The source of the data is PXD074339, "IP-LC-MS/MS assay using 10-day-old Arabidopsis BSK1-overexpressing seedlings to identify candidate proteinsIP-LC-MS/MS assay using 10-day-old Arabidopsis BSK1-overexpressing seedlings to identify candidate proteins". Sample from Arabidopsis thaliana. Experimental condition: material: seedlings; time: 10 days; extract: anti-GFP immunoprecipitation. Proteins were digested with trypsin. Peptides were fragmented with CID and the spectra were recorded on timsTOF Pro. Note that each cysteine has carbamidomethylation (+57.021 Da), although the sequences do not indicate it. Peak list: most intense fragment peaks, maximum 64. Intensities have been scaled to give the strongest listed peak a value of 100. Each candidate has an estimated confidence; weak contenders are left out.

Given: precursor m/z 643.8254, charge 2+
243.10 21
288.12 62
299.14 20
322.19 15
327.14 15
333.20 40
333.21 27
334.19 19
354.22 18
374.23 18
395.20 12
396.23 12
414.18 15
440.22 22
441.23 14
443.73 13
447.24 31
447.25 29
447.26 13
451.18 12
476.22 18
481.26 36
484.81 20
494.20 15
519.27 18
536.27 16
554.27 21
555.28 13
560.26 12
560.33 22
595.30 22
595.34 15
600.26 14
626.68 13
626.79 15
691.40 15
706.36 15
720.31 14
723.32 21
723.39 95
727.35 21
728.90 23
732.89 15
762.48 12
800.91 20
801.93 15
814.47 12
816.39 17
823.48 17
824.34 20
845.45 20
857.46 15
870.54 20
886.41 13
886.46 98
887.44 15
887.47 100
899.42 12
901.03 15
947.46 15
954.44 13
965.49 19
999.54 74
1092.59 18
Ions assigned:
  288.12 b_3
  333.20 y_2
  443.73 y_6 2+
  447.24 y_3
  554.27 YYIN internal
  560.33 y_4
  706.36 y_5-NH3
  723.39 y_5
  886.46 y_6
  887.47 y_6 13C
  999.54 y_7
Candidate: TGEIYYINWK 99%
Modifications: none | Calculated monoisotopic mass: 1285.6343 Da | Mass error: +1.5 ppm | Share of listed intensity explained: 39% | Bond coverage: 6 of 9 | Neutral mass: 1285.636 Da | Residues whose order the peaks leave open: T1-E3, W9-K10